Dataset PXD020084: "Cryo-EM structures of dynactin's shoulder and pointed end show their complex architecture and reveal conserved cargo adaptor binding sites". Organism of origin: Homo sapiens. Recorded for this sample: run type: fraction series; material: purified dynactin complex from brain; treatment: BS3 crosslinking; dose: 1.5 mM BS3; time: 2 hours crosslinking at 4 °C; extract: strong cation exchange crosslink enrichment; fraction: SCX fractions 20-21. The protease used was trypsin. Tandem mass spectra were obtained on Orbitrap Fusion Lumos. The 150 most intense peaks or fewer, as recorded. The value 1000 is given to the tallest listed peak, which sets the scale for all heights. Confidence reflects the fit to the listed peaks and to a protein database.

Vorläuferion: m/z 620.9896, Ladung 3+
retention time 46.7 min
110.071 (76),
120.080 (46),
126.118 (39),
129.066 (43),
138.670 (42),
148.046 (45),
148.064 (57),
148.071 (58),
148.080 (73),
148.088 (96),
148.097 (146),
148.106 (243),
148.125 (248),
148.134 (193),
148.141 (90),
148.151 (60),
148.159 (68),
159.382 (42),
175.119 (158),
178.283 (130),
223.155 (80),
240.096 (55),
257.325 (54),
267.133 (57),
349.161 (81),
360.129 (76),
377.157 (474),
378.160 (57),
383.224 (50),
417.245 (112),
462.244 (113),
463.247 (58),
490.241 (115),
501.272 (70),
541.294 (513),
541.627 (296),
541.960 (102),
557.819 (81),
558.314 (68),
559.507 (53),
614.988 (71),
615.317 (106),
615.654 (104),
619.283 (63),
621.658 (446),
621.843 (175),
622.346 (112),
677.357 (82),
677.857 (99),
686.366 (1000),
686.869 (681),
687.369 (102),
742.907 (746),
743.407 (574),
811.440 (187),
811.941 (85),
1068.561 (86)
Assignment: [Gln->pyro-Glu]-QQHIEQLLAERDLER
Reliability: near certain
Not ruled out: nothing close
Chemical formula: C79H129N25O27
Share of listed intensity explained: 69%
Cleavages seen: 8 of 14
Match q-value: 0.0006
Neutral mass: 1859.947 Da
Stretches of unproven order: Q1-Q2, L8-D12, L13-E14
Ions assigned: {"110.071": "immonium H", "175.119": "y1", "240.096": "b2", "349.161": "a3", "360.129": "b3-17", "377.157": "b3", "378.160": "b3+i", "417.245": "y3", "462.244": "a4", "463.247": "a4+i", "490.241": "b4", "501.272": "y8^2", "541.294": "y13^3", "541.627": "y13^3+i", "541.960": "y13^3+2i", "557.819": "y9^2", "614.988": "parent-18^3", "615.317": "parent-17^3", "615.654": "parent-17^3+i", "619.283": "b5", "677.357": "y11-18^2", "677.857": "y11-17^2", "686.366": "y11^2", "686.869": "y11^2+i", "687.369": "y11^2+2i", "742.907": "y12^2", "743.407": "y12^2+i", "811.440": "y13^2", "811.941": "y13^2+i"}